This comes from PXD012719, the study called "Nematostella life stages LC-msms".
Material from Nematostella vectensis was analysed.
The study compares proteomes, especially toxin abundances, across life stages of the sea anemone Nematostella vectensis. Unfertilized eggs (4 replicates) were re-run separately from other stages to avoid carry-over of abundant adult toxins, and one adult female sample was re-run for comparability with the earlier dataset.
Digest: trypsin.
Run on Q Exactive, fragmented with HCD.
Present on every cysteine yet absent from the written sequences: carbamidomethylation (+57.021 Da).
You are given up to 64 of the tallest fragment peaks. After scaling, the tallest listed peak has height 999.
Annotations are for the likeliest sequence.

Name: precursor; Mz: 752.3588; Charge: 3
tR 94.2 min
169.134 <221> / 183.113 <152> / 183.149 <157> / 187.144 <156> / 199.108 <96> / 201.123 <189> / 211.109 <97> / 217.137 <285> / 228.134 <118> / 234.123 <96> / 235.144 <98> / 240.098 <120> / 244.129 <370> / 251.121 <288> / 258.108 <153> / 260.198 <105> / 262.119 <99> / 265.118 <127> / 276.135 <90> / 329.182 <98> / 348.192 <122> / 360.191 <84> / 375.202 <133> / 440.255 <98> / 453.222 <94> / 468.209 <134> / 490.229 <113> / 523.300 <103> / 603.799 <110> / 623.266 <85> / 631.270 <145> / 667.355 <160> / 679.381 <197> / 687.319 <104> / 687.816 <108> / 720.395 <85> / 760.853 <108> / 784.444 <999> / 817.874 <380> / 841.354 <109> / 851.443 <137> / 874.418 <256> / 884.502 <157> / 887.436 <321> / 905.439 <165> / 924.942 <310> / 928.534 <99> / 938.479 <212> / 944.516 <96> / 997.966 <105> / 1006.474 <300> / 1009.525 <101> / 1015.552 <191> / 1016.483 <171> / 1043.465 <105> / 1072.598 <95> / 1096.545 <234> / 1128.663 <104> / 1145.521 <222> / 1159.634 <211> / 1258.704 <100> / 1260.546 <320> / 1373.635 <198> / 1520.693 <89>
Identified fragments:
- y5, 667.355
- y7 +GY, 887.436
- y8 +E, 1016.483
- y9 +E, 1145.521
- y10 +D, 1260.546
- y11 +L, 1373.635
- y11^2, 687.319
- y12 +F, 1520.693
- y12^2, 760.853
- y13^2 +N, 817.874
- y14^2 +I, 874.418
- y15^2 +T, 924.942
- y16^2 +Y, 1006.474
- b3 +SGV, 244.129
- y16-NH3^2, 997.966
- b5-H2O, 490.229
- TIN internal, 329.182
- INF internal, 375.202
- y11^2 isotope, 687.816
First choice: SGVYTINFLDEEGYSNYRK, probability 0.99
Modified residues: none
Theoretical neutral mass: 2254.0542 Da
Intensity explained: 36%
Bonds covered: 11 of 18